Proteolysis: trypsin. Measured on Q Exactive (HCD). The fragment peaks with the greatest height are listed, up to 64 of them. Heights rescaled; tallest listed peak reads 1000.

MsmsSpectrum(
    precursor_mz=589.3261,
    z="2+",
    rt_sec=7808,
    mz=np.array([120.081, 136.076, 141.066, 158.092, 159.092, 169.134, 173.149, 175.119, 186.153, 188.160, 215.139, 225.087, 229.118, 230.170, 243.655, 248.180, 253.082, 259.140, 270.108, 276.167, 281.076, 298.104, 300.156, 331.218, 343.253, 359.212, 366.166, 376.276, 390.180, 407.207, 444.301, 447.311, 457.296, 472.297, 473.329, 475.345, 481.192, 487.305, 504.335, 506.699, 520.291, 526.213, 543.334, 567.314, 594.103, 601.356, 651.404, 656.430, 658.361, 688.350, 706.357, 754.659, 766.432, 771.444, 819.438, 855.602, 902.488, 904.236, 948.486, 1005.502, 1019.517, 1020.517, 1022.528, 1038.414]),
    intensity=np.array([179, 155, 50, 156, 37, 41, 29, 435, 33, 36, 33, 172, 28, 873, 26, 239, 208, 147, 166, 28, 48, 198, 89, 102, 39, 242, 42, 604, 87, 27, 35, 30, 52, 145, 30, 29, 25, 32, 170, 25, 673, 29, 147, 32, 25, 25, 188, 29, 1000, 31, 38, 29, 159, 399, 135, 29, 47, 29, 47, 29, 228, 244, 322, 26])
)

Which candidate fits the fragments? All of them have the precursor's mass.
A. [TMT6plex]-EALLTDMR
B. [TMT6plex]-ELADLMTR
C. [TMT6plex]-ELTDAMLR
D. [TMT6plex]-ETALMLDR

Option B: [TMT6plex]-ELADLMTR.

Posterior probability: 99%
Fragment matches: y(1)-NH3 (158.092), y(1) (175.119), DL internal (229.118), intact tag (230.170), y(2)-NH3 (259.140), y(2) (276.167), LAD internal (300.156), a(1) (331.218), b(1) (359.212), y(3)-NH3 (390.180), y(3) (407.207), a(2) (444.301), b(2) (472.297), y(4) (520.291), b(3) (543.334), b(4) (658.361), y(6)-H2O (688.350), y(6) (706.357), b(5) (771.444), y(7) (819.438), b(6) (902.488)